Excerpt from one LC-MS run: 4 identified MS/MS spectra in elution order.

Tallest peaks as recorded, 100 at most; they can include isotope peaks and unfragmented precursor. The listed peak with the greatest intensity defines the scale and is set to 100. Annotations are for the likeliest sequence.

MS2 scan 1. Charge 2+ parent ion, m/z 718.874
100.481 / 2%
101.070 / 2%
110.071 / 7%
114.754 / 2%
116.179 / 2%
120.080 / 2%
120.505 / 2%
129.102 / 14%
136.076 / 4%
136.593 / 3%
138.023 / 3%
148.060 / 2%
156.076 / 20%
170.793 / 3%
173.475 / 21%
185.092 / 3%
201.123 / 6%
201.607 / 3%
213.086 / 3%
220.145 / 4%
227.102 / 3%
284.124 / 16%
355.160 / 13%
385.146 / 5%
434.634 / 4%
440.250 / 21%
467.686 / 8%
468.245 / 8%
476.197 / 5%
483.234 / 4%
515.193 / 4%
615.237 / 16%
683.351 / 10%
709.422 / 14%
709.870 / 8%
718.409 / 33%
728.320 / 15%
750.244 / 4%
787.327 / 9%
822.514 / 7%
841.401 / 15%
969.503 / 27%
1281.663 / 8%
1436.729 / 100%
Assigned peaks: 110.071 [H immonium], 156.076 [y1], 185.092 [PD-CO internal], 213.086 [PD internal], 284.124 [b3], 355.160 [b4], 385.146 [y3], 440.250 [a5], 468.245 [b5], 615.237 [y5], 683.351 [y12(2+)], 709.422 [b7], 709.870 [p-H2O(2+)], 728.320 [y6], 822.514 [b8], 841.401 [y7], 969.503 [y8], 1281.663 [b12], 1436.729 [p]
Possible identities:
1) APDALKIITENDH (99%)
Molecular formula: C62H101N17O22
Share of listed intensity explained: 68%
Bond coverage: 9 of 12
From protein: Sortilin-related receptor (SORL1, Q92673)
Neutral mass: 1435.733 Da

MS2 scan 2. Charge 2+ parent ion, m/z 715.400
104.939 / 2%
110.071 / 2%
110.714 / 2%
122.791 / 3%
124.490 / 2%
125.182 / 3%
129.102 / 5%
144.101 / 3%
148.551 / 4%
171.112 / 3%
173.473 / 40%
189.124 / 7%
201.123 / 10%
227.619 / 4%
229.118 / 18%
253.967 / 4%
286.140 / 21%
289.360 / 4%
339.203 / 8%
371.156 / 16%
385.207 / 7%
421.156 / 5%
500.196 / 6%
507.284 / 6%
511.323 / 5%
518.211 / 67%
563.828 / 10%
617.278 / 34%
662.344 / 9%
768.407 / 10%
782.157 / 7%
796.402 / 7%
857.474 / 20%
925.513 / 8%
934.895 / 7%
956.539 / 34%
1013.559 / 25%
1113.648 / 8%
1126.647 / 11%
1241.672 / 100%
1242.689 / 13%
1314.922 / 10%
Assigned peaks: 171.112 [y2-H2O], 189.124 [y2], 201.123 [TV internal], 229.118 [ID internal], 286.140 [y3-H2O], 385.207 [VGID internal], 507.284 [b10(2+)], 563.828 [b11(2+)], 857.474 [b8], 956.539 [b9], 1013.559 [b10], 1126.647 [b11], 1241.672 [b12]
Possible identities:
1) KKEDVGTVVGIDLG (90%)
Molecular formula: C62H108N16O22
Share of listed intensity explained: 48%
Bond coverage: 5 of 13
From protein: Endoplasmic reticulum chaperone BiP (HSPA5, P11021)
Neutral mass: 1428.785 Da

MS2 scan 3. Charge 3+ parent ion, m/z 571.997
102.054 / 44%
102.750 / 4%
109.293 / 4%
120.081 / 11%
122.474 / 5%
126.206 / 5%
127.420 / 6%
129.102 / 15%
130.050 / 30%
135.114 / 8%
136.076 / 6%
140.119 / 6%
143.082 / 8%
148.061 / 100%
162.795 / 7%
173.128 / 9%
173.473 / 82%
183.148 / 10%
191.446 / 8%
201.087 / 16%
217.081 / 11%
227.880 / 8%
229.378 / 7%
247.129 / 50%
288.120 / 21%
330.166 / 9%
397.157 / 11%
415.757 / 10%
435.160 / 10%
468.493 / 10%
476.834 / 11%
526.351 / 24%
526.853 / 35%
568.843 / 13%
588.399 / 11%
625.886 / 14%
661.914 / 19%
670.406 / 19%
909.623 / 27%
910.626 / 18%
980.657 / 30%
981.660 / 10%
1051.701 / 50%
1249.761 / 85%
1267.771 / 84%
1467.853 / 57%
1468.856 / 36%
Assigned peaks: 102.054 [E immonium], 120.081 [b2-NH3(2+)], 130.050 [y1-H2O], 143.082 [AA internal], 148.061 [y1], 201.087 [EA internal], 217.081 [SE internal], 247.129 [y2], 288.120 [ASE internal], 526.351 [b10(2+)], 909.623 [b8], 910.626 [b8 13C], 980.657 [b9], 981.660 [b9 13C], 1051.701 [b10], 1249.761 [b12-H2O], 1267.771 [b12], 1467.853 [b14], 1468.856 [b14 13C]
Possible identities:
1) VRKIVSLLAASEAEVE (90%)
Molecular formula: C75H132N20O25
Share of listed intensity explained: 66%
Bond coverage: 6 of 15
From protein: Legumain (LGMN, Q99538)
Neutral mass: 1712.969 Da

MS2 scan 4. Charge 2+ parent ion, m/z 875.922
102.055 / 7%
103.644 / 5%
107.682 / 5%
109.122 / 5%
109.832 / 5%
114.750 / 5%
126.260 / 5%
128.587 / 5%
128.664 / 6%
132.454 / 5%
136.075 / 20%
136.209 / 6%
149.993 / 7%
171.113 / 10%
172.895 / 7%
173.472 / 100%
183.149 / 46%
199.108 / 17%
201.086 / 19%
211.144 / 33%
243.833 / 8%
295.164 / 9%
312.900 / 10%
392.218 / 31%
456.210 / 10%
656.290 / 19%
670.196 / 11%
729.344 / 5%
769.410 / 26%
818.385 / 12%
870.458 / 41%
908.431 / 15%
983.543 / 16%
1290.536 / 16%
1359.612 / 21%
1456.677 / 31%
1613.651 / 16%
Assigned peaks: 102.055 [E immonium], 136.075 [Y immonium], 171.113 [a2], 199.108 [b2], 295.164 [y2], 392.218 [y3], 456.210 [b5], 656.290 [b7], 1359.612 [b12], 1456.677 [b13]
Possible identities:
1) TPEGAEAKPWYEPIY (90%)
Molecular formula: C83H115N17O25
Share of listed intensity explained: 29%
Bond coverage: 5 of 14
From protein: Tumor necrosis factor (TNF, P01375)
Neutral mass: 1749.829 Da

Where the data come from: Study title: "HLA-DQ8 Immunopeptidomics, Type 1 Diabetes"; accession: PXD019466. The sample comes from Homo sapiens. Sample conditions: material: B lymphoblastoid cells (EBV-transformed), HLA-DQ8 immunopurified peptides; extract: anti-HLA-DQ immunoaffinity, acid elution. Digestion: none; peptides measured without protease treatment. The measurements were made on Orbitrap Fusion.